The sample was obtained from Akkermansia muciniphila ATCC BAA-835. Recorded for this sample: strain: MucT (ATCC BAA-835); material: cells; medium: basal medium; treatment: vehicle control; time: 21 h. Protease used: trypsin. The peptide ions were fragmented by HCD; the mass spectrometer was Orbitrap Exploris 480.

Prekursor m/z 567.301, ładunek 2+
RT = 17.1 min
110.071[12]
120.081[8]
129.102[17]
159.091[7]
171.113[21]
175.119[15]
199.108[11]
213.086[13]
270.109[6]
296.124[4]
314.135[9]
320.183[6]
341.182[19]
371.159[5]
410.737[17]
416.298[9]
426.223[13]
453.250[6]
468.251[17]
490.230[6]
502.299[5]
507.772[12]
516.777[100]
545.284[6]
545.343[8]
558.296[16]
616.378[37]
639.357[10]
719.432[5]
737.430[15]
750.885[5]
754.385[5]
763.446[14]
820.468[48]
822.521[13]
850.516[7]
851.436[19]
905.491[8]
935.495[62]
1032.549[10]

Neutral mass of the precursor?
In daltons, 1132.587, from (m/z − 1.00728) × 2.

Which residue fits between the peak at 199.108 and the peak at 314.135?
The difference is 115.027, which corresponds to aspartate (D), residue mass 115.027.

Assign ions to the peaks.
175.119 = y1 +R, 416.298 = y3 +KI, 545.343 = y4 +E, 616.378 = y5 +A, 763.446 = y6 +F, 820.468 = y7 +G, 410.737 = y7^2, 935.495 = y8 +D, 468.251 = y8^2, 1032.549 = y9 +P, 516.777 = y9^2, 199.108 = b2 +TP, 314.135 = b3 +D, 371.159 = b4 +G, 507.772 = y9-18^2, 296.124 = b3-18, 171.113 = a2, 558.296 = p-18^2, 213.086 = PD internal, 270.109 = PDG internal, 120.081 = immonium F

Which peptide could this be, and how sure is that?
TPDGFAEKIR [firm]
Looks chimeric with: VVRPTPSIPDHEVVR/3 at m/z 567.65, with 502.299 = y4, 639.357 = y5, 737.430 = b7, 754.385 = y6, 850.516 = b8, 851.436 = y7